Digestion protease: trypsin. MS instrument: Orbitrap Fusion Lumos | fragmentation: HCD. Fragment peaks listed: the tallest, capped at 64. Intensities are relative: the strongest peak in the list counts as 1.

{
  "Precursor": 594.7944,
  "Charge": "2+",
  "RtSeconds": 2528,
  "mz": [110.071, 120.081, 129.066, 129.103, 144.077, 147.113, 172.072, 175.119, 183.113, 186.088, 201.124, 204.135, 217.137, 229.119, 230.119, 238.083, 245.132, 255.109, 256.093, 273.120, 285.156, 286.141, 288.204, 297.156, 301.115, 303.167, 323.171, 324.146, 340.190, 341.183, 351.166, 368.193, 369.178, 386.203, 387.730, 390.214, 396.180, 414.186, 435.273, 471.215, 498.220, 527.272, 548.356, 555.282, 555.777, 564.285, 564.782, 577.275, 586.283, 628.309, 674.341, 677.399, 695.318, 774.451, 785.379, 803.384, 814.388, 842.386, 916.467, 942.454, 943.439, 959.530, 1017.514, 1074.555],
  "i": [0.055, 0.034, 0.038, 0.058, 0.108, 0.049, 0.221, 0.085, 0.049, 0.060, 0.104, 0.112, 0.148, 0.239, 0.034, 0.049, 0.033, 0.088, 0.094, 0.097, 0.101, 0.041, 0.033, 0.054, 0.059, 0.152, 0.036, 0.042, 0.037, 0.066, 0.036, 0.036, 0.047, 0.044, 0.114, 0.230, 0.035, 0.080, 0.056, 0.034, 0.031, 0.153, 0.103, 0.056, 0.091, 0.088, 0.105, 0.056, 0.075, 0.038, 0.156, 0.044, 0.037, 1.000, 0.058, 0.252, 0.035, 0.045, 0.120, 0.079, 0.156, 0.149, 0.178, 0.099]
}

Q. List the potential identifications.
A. (carb)-QTLEFHWGK
Confidence in the match: 85%
Other possibilities: another sequence or form (confidence 15%)

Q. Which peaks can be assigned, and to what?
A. y6 = 803.38 | y3 = 390.21 | b1 = 172.07 | y8 = 1017.51 | y5 = 674.34 | y4 = 527.27 | y7 = 916.47 | y2 = 204.14 | a1 = 144.08 | b2 = 273.12 | b2-NH3 = 256.09 | b2-H2O = 255.11 | p-NH3++ = 586.28 | y1-H2O = 129.10 | y6-H2O = 785.38 | immonium H = 110.07 | y1 = 147.11 | b3-NH3 = 369.18 | b3 = 386.20 | b3-H2O = 368.19 | FHW internal = 471.22 | immonium F = 120.08 | b4-NH3 = 498.22

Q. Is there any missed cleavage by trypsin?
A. No missed cleavages.